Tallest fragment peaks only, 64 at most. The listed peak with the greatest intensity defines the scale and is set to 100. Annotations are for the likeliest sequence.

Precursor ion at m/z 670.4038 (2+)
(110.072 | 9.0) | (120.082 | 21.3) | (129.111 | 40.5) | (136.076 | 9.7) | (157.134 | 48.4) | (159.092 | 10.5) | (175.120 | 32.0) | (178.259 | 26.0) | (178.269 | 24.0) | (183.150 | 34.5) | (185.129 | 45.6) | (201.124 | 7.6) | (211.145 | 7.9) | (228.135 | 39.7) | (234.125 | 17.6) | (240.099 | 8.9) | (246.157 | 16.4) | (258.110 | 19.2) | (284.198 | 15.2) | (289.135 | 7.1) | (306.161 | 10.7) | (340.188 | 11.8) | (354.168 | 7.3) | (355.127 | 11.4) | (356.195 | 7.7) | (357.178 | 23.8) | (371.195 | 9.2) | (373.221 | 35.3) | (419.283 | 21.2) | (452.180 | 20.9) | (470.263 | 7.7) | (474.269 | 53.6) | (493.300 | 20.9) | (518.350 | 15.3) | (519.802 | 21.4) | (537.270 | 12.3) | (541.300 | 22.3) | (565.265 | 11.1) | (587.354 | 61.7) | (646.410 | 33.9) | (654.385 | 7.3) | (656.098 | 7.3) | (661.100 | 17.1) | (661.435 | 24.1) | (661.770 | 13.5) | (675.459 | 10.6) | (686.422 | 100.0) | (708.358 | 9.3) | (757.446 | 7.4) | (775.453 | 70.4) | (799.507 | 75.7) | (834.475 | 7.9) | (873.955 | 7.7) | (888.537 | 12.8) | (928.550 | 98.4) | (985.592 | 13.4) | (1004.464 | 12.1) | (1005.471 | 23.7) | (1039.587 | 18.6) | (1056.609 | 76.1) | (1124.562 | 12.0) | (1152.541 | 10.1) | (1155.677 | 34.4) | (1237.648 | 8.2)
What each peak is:
175.120: y1 +R
373.221: y3 +PT
474.269: y4 +T
587.354: y5 +I
686.422: y6 +V
799.507: y7 +I
928.550: y8 +E
1056.609: y9 +Q
1155.677: y10 +V
185.129: b2 +AI
284.198: b3 +V
541.300: b5 +QE
654.385: b6 +I
356.195: y3-NH3
1039.587: y9-NH3
519.802: y9-H2O^2
157.134: a2
228.135: VQ internal
240.099: QE-H2O internal
258.110: QE internal
357.178: VQE internal
371.195: QEI internal
470.263: IVQE internal
First choice: AIVQEIVITPTR 0.99
Formula: C60H106N16O18; Precursor mass error: +4.4 ppm; Intensity explained: 56%; Cleavages seen: 9 of 11; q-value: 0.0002; Protein: Serine 3-dehydrogenase (RHE_PA00025, Q2K2B6); Species: Rhizobium etli

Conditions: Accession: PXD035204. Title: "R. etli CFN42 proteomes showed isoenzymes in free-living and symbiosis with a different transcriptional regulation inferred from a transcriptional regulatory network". Source organism: Rhizobium etli CFN 42. Recorded for this sample: strain: CFN42; material: bacteroids from root nodules; setting: symbiosis with Phaseolus vulgaris; time: 18 days post-inoculation. The proteins were cleaved with trypsin. Setup: LTQ, HCD.